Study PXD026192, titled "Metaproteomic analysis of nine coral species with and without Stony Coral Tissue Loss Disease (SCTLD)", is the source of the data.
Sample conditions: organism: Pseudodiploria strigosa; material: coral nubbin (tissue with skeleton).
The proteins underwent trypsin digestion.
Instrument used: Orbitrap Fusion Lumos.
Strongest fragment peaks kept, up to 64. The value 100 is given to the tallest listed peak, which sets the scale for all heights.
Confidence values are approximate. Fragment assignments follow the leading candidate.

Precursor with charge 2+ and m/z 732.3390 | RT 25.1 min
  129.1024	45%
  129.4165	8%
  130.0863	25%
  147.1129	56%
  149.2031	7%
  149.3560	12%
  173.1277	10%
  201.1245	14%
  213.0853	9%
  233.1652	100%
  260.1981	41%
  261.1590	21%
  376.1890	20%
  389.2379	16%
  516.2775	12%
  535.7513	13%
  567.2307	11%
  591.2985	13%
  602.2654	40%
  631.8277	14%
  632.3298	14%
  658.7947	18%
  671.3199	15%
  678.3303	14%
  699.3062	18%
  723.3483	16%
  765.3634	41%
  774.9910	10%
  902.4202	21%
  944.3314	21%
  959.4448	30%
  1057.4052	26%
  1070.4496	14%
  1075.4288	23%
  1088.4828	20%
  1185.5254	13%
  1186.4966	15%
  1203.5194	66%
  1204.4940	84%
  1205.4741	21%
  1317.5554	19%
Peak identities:
147.1129 y1 +K
260.1981 y2 +I
389.2379 y3 +E
591.2985 y5 +SD
678.3303 y6 +S
765.3634 y7 +S
902.4202 y8 +H
959.4448 y9 +G
1088.4828 y10 +E
1203.5194 y11 +D
602.2654 y11++
658.7947 y12++ +I
261.1590 b2 +FI
376.1890 b3 +D
699.3062 b6 +EGH
1075.4288 b10
1204.4940 b11 +E
1317.5554 b12 +I
129.1024 y1-H2O
130.0863 y1-NH3
535.7513 y10-H2O++
1185.5254 y11-H2O
1186.4966 y11-NH3
1057.4052 b10-H2O
233.1652 a2
Ranked matches:
  FIDEGHSSSDEIK (near certain, 99%)
Chemical formula: C62H94N16O25
Calculated monoisotopic mass: 1462.6576 Da
Matched intensity: 79%
Residues whose order the peaks leave open: S9-D10